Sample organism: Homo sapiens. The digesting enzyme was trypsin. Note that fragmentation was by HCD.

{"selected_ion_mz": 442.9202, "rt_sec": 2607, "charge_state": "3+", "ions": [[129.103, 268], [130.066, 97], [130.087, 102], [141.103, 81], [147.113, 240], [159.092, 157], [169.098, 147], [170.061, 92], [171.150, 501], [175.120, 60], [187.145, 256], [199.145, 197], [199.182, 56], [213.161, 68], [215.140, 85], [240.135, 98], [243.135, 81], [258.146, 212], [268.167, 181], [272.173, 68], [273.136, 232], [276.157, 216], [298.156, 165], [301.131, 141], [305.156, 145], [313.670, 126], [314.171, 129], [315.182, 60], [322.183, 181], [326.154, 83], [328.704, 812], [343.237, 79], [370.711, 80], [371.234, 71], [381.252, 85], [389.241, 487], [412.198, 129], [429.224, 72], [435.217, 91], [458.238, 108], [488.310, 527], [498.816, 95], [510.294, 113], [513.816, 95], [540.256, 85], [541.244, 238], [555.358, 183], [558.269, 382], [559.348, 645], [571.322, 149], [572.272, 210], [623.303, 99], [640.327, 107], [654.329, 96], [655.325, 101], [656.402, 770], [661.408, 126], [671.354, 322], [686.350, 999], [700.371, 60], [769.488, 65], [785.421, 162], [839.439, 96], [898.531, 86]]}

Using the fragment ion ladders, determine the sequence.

The precursor ion at m/z 442.9202 carries charge 3+, so its neutral mass is 1325.739 Da.

y series read C-terminus first; origin at water plus a proton (19.018):
y1 147.113: +128.095 = K
y2 276.157: +129.044 = E
y3 389.241: +113.084 = L/I
y4 488.310: +99.069 = V
y5 559.348: +71.038 = A
y6 656.402: +97.054 = P
y7 769.488: +113.086 = L/I
y8 898.531: +129.043 = E
Delta mass, final y ion to intact peptide (MH+): 428.22 = an unresolved gap

From a start of one proton (1.007), the b ions read from the N-terminal end:
b2 301.131: +300.124 = tentatively H + Y, or N + W, order unknown
b3 429.224: +128.093 = K
b4 558.269: +129.045 = E
b5 671.354: +113.085 = L/I
b7 839.439: +168.085 = tentatively A + P, order unknown

The steps fix <gap 300.124>KELPAVLEK, where a mass stands for residues that they leave open. Any L could be I.

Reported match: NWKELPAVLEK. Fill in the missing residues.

300.124 = NW (calculated 300.122)
Total: 1325.734 Da calculated, 1325.739 Da from the precursor.

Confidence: confident
Annotated peaks:
| m/z | ion |
|---|---|
| 328.70 | y6^2 |
| 656.40 | y6 |
| 559.35 | y5 |
| 488.31 | y4 |
| 389.24 | y3 |
| 558.27 | b4 |
| 671.35 | b5 |
| 129.10 | y1-18 |
| 147.11 | y1 |
| 541.24 | b4-17 |
| 273.14 | a2 |
| 276.16 | y2 |
| 258.15 | y2-18 |
| 268.17 | internal PAV |
| 159.09 | immonium W |
| 169.10 | internal PA |
| 301.13 | b2 |
| 412.20 | b3-17 |
| 510.29 | internal PAVLE |
| 130.09 | y1-17 |
| 839.44 | b7 |
| 654.33 | b5-17 |
| 513.82 | y9^2 |
| 898.53 | y8 |
| 215.14 | internal EL-28 |
| 381.25 | internal LPAV |
| 540.26 | b4-18 |
| 141.10 | internal PA-28 |
| 243.14 | internal EL |
| 429.22 | b3 |
| 371.23 | y3-18 |
| 213.16 | internal VL |
| 769.49 | y7 |
| 315.18 | internal WK |